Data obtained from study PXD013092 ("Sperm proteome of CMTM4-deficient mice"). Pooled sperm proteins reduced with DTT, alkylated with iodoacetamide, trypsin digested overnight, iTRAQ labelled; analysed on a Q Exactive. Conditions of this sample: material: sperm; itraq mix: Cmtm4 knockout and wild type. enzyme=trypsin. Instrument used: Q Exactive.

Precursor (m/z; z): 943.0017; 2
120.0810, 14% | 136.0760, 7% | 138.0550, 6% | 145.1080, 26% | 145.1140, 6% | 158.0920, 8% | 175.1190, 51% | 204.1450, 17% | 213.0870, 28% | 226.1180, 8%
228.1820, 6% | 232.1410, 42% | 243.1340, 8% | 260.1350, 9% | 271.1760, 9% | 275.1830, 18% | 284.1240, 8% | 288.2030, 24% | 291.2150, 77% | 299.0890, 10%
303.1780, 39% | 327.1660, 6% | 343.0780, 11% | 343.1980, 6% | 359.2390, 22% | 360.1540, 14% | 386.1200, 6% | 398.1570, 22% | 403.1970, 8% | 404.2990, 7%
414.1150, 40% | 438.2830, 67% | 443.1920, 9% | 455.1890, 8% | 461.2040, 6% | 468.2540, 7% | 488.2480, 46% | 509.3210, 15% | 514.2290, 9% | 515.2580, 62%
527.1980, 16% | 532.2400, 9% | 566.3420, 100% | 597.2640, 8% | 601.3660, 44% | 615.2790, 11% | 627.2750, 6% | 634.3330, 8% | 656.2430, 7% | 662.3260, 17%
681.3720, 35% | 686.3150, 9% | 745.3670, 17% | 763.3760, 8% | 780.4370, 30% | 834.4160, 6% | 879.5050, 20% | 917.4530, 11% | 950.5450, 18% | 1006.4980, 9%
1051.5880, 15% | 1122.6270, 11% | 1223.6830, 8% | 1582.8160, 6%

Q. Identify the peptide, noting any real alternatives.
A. [+144.1021]-SAPDFTATAVVDGAFK[+144.1021] (prob. 0.99)

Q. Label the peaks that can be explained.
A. 120.0810 immonium F, 145.1080 tag ion, 204.1450 a(1), 213.0870 int. PD, 232.1410 b(1), 275.1830 a(2), 284.1240 int. APD, 291.2150 y(1), 303.1780 b(2), 343.1980 int. ATAV, 360.1540 int. PDF, 438.2830 y(2), 461.2040 int. PDFT, 509.3210 y(3), 515.2580 b(4), 532.2400 int. PDFTA, 566.3420 y(4), 634.3330 a(5), 662.3260 b(5), 681.3720 y(5), 745.3670 b(6)-H2O, 763.3760 b(6), 780.4370 y(6), 834.4160 b(7), 879.5050 y(7), 917.4530 b(8)-H2O, 950.5450 y(8), 1006.4980 b(9), 1051.5880 y(9), 1122.6270 y(10), 1223.6830 y(11), 1582.8160 y(14)

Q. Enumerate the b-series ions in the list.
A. b1, b2, b4, b5, b6, b7 and b9.

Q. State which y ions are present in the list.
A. y1, y2, y3, y4, y5, y6, y7, y8, y9, y10, y11 and y14.

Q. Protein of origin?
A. Peroxiredoxin-2 (Prdx2, Q61171), residues 11 to 26.

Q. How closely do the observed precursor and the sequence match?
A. The calculated m/z equals 943.0009; accordingly, the error equals +0.8 ppm.